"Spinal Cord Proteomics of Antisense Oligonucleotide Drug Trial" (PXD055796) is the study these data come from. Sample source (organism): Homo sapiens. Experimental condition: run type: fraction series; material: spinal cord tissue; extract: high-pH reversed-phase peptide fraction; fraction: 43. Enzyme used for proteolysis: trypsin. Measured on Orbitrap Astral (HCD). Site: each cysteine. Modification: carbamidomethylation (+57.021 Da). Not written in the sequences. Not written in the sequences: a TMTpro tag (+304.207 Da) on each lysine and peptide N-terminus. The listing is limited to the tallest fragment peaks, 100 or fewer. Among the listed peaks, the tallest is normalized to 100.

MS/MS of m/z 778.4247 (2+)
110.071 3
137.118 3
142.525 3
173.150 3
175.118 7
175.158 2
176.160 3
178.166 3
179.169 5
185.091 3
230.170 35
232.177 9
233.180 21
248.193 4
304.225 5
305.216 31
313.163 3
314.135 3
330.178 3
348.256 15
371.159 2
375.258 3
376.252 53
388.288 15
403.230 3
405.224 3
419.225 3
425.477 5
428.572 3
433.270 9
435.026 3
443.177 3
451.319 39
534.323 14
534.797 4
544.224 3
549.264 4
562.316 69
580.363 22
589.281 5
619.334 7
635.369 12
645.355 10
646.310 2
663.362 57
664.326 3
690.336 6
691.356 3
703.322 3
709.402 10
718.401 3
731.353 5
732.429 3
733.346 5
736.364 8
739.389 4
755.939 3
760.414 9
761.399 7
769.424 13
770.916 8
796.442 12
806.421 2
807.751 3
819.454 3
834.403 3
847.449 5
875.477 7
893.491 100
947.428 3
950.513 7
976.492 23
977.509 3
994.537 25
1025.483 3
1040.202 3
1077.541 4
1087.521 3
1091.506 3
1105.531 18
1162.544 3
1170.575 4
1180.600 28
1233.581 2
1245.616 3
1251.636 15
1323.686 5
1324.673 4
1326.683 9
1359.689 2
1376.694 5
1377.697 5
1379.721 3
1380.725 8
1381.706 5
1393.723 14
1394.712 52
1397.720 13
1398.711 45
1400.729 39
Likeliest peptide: AGETPSEEK
Confidence in the match: 99%
Mods: only the fixed ones
Formula: C54[13C]14H112N12[15N]4O24
Theoretical neutral mass: 1554.8386 Da
Error: -2.4 ppm
Share of listed intensity explained: 55%
Cleavages seen: 8 of 8
Source protein: Neuromodulin (GAP43, P17677)
Residues whose order the peaks leave open: none
Annotated peaks: 451.319 = y1; 580.363 = y2; 709.402 = y3; 796.442 = y4; 893.491 = y5; 994.537 = y6; 1180.600 = y8; 376.252 = b1; 433.270 = b2; 562.316 = b3; 663.362 = b4; 760.414 = b5; 847.449 = b6; 976.492 = b7; 1105.531 = b8; 875.477 = y5-H2O; 977.509 = y6-NH3; 645.355 = b4-H2O; 1087.521 = b8-H2O; 348.256 = a1; 534.323 = a3; 635.369 = a4; 819.454 = a6; 1077.541 = a8; 769.424 = p-H2O(2+); 185.091 = int. PS; 314.135 = int. PSE; 443.177 = int. PSEE; 305.216 = cleaved tag